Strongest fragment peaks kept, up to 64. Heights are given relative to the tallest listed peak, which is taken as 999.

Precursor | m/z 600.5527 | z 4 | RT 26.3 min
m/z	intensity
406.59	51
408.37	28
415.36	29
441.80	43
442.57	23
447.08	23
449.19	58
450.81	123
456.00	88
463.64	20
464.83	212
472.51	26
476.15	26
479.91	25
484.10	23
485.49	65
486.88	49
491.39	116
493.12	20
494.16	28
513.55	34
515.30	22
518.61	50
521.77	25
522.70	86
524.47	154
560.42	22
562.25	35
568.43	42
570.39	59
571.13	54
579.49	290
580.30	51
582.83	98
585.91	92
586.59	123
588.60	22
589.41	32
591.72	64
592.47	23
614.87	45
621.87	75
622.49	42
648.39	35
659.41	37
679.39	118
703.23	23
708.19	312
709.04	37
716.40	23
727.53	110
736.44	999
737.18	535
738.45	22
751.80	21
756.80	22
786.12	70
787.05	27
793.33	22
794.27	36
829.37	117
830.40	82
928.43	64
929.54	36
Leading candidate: LYHSSQLVGGEALM(ox)THPVSGGSR
P(correct): 98%
Theoretical neutral mass: 2398.1699 Da | Precursor mass error: +4.9 ppm | Matched intensity: 52% | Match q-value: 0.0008 | Source protein: Mitochondrial RNA binding protein (Tb08.26A17.830, D6XL11) | Organism: Trypanosoma brucei | Observed mass: 2398.182 Da | Order not shown by the fragments: L1-Q6, M14-H16, P17-R23
Labelled peaks:
464.83  b8²⁺
491.39  y15³⁺
522.70  y10²⁺
524.47  y16³⁺
579.49  y11²⁺
586.59  b11²⁺
659.41  y7
679.39  y13²⁺
708.19  y14²⁺
716.40  b6
727.53  y15-H2O²⁺
736.44  y15²⁺
829.37  b7
928.43  b8
929.54  b8+i

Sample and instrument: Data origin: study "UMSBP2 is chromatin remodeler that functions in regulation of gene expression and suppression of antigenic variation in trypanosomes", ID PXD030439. The sample analysed here came from Trypanosoma brucei. Recorded for this sample: material: cell lysate; treatment: affinity pull-down with TbUMSBP2 bait; extract: high-salt eluate, SDS-PAGE gel band, tryptic digest. Enzyme: trypsin. Peptides were fragmented with CID and the spectra were recorded on LTQ Orbitrap. Expect fragment mass errors of up to 0.5 m/z.